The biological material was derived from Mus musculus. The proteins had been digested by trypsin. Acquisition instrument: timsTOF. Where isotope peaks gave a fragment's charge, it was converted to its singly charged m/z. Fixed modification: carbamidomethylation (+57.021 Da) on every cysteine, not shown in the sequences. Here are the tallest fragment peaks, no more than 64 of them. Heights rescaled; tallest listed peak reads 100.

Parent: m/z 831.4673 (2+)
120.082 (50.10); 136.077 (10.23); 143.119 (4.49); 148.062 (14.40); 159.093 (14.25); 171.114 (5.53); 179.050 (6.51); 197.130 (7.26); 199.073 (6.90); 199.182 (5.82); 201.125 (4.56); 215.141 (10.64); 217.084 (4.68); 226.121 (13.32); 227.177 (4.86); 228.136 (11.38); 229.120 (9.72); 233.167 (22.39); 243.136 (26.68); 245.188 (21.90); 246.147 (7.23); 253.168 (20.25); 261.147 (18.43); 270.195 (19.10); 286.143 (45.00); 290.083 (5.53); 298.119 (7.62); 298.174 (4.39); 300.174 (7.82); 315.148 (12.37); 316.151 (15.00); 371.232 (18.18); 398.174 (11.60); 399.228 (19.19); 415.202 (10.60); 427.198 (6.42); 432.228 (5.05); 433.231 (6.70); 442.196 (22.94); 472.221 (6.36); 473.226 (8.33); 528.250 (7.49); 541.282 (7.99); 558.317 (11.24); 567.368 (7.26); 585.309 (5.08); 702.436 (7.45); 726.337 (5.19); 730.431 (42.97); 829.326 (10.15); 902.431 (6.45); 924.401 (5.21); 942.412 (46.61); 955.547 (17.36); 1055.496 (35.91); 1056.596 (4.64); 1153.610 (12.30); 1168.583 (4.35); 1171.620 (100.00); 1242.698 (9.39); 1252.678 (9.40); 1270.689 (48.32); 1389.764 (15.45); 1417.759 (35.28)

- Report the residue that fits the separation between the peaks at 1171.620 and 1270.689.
  Delta = 99.069; match: valine (V) (residue mass 99.068).

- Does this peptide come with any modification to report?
  No, none to report.

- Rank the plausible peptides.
  - LRPLSYPQTDVFLI [confident, 99%]

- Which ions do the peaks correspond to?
  120.082 (immonium F), 136.077 (immonium Y), 199.073 (internal TD-18), 201.125 (internal LS), 217.084 (internal TD), 226.121 (internal PQ), 227.177 (y2-18), 245.188 (y2), 253.168 (b2-17), 270.195 (b2), 316.151 (internal TDV), 442.196 (internal PQTD), 567.368 (b5), 702.436 (a6), 730.431 (b6), 955.547 (b8), 1056.596 (b9), 1153.610 (b10-18), 1171.620 (b10), 1242.698 (a11), 1252.678 (b11-18), 1270.689 (b11), 1389.764 (a12), 1417.759 (b12)

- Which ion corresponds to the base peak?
  The signal at m/z 1171.620 is annotated b10: the first 10 residues (LRPLSYPQTD), charge 1+.

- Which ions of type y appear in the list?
  y2.

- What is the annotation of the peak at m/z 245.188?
  The peak at m/z 245.188 belongs to y2, i.e. the last 2 residues (LI), charge 1+.

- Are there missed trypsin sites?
  Missed cleavages: none.